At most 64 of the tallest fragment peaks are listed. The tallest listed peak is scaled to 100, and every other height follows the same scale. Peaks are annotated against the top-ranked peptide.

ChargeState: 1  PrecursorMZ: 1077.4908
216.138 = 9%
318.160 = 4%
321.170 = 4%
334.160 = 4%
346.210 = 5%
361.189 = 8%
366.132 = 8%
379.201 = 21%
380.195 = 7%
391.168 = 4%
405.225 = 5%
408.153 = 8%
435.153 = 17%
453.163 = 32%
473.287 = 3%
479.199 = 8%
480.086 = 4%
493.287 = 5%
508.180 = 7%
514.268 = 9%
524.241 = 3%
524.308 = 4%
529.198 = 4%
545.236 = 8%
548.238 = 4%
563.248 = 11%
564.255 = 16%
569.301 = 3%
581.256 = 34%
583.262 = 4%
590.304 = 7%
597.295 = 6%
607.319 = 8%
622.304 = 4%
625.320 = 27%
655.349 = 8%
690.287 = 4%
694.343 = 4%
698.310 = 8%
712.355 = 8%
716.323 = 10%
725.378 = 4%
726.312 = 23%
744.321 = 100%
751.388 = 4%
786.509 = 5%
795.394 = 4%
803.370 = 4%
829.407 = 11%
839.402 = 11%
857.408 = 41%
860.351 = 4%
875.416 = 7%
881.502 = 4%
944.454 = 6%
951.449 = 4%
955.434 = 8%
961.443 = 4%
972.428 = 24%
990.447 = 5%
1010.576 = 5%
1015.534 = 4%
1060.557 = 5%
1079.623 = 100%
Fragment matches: 334.160: y3 +LDS | 625.320: y5 +KY | 712.355: y6 +S | 875.416: y7 +Y | 990.447: y8 +D | 366.132: b3 +SDY | 453.163: b4 +S | 581.256: b5 +K | 744.321: b6 +Y | 857.408: b7 +L | 972.428: b8 +D | 607.319: y5-H2O | 694.343: y6-H2O | 435.153: b4-H2O | 563.248: b5-H2O | 726.312: b6-H2O | 839.402: b7-H2O | 716.323: a6 | 829.407: a7 | 216.138: SK internal | 361.189: YSK-H2O internal | 379.201: YSK internal
Sequences that fit:
- SDYSKYLDS: 0.99
Modifications: none; Formula: C47H68N10O19; Calculated mass: 1076.4662 Da; Error: +16.1 ppm; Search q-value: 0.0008; Observed mass: 1076.484 Da

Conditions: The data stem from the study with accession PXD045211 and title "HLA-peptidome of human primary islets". Sample species: Homo sapiens. Recorded for this sample: material: pancreatic islets; clinical group: non-diabetic donor; treatment: none (untreated); extract: HLA class I-bound peptides (W6/32 immunoprecipitation). Take into account that no protease digestion was applied to these peptides. Instrument for these spectra: timsTOF SCP.